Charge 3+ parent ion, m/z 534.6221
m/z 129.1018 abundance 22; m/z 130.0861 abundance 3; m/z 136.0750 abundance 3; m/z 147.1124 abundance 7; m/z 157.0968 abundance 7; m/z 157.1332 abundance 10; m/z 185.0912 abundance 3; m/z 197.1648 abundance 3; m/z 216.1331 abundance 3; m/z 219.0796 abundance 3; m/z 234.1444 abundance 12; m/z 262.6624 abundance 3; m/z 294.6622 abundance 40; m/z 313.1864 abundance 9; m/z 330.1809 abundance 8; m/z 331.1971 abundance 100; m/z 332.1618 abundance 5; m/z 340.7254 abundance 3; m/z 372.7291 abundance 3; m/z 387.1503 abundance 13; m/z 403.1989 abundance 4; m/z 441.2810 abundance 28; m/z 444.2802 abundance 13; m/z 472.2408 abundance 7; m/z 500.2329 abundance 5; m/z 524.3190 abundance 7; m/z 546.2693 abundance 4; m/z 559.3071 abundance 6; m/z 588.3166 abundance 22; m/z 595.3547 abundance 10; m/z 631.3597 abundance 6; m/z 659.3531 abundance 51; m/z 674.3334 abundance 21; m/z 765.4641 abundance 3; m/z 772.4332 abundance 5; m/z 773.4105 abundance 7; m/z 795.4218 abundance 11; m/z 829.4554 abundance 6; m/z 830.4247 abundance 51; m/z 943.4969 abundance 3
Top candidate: KQAIM(ox)AIGVDDIPSK (99%)
Formula: C69H120N18O23S
Monoisotopic mass: 1600.8494 Da
Cleavages seen: 11 of 14
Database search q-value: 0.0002
Measured neutral mass: 1600.844 Da
Matched peaks: 129.1018 y1-H2O, 130.0861 y1-NH3, 147.1124 y1, 157.0968 y3-H2O++, 185.0912 internal PS, 216.1331 y2-H2O, 219.0796 internal M(ox)A, 234.1444 y2, 294.6622 b5++, 313.1864 y3-H2O, 330.1809 b6++, 331.1971 y3, 332.1618 internal AIM(ox), 387.1503 internal GVDD, 403.1989 internal AIM(ox)A, 441.2810 b4, 444.2802 y4, 524.3190 b5-CH4SO, 559.3071 y5, 588.3166 b5, 595.3547 b6-CH4SO, 631.3597 a6, 659.3531 b6, 674.3334 y6, 765.4641 b8-CH4SO, 772.4332 b7, 829.4554 b8, 830.4247 y8

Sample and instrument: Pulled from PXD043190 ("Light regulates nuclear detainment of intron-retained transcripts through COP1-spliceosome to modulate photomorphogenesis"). Sample source (organism): Arabidopsis thaliana. Sample details: genotype: DCS3 overexpression (HA tag); treatment: immunoprecipitation bait DCS3 (HA tag). The proteins underwent trypsin digestion. Spectra from Orbitrap Fusion, fragmentation method HCD.